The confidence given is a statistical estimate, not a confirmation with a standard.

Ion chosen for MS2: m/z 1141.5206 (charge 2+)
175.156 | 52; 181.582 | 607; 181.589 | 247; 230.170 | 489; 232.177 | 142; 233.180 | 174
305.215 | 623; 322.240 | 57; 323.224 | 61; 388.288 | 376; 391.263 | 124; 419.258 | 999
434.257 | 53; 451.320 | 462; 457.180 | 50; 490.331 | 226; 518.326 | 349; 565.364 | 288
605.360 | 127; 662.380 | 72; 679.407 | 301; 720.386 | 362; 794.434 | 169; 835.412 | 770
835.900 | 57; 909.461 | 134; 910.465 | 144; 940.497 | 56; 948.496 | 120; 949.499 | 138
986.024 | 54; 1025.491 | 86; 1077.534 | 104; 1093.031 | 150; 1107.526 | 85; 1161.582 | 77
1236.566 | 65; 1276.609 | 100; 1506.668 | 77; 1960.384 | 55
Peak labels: 305.22 [cleaved tag], 391.26 [a1], 419.26 [b1], 451.32 [y1], 490.33 [a2], 518.33 [b2], 565.36 [y2], 605.36 [b3], 662.38 [y3-NH3], 679.41 [y3], 720.39 [b4], 794.43 [y4], 835.41 [b5], 909.46 [y5], 910.47 [y5 isotope], 948.50 [b6], 949.50 [b6 isotope], 1077.53 [b7], 1107.53 [y7-H3PO4], 1236.57 [y8-H3PO4]
Proposed peptide: [TMTpro]-NVSDDIET[Phospho]DDDNNK[TMTpro]
Match probability: 0.99
Mods: a TMTpro tag on the N-terminus, phosphorylation on T8 and a TMTpro tag on K14; Chemical formula: C77[13C]14H147N20[15N]4O41P; Monoisotopic mass: 2281.0244 Da; Intensity explained: 65%; Bonds covered: 12 of 13; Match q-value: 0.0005; Protein: VAC14 domain-containing protein, putative (PF3D7_1225700, Q8I5G0); Taxon: Plasmodium falciparum; Observed mass: 2281.027 Da; Order not shown by the fragments: T8-D9

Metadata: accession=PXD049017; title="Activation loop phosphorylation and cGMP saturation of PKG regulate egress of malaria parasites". organism=Plasmodium falciparum 3D7. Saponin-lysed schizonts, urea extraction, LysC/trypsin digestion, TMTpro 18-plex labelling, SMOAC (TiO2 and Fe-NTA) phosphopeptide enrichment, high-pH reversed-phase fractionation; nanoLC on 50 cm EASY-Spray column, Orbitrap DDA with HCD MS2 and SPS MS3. Sample details: strain: 3D7; material: schizonts; treatment: compound 2 for 2 h then washout for 15 min; extract: phosphopeptides (SMOAC TiO2 and Fe-NTA), high pH reversed-phase fraction; tmt mix: PKG-GFP control, pkg T695A and pkg T695E lines (rapamycin treated), 3 biological x 2 technical replicates; fraction: 4. The peptides come from proteins digested with trypsin. Peptides were fragmented with HCD and the spectra were recorded on Orbitrap Eclipse.